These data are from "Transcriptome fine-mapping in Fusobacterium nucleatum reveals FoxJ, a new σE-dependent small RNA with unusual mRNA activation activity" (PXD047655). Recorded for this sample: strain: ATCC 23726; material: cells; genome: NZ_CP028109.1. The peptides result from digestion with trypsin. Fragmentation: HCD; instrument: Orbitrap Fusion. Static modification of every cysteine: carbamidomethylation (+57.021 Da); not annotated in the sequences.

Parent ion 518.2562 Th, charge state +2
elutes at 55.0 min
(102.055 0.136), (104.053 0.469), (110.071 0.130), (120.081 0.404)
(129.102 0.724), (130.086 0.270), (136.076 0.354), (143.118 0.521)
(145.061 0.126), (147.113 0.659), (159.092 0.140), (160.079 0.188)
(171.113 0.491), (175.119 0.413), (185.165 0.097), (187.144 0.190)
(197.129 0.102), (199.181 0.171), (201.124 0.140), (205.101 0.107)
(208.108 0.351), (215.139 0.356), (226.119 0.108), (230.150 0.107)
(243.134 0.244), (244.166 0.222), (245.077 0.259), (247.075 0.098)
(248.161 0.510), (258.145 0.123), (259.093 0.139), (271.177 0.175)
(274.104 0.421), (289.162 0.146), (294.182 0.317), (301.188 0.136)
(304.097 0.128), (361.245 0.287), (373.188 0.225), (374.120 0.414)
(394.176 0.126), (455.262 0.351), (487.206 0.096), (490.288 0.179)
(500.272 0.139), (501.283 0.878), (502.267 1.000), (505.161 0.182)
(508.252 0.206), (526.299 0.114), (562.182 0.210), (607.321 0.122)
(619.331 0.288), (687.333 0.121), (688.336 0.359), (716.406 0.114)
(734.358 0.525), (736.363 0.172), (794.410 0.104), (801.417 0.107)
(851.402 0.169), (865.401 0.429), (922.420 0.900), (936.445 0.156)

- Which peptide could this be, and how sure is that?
  LGMDEEITK - 99%

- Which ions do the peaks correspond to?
  922.42 y8, 129.10 y1-H2O, 147.11 y1, 734.36 y6, 143.12 a2, 248.16 y2, 171.11 b2, 104.05 imm M, 865.40 y7, 374.12 internal DEE, 619.33 y5, 361.25 y3, 130.09 y1-NH3, 505.16 internal MDEE, 490.29 y4, 102.06 imm E, 304.10 internal GMD, 230.15 y2-H2O, 487.21 internal DEEI

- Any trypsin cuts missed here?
  Zero.

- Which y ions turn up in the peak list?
  y1, y2, y3, y4, y5, y6, y7 and y8.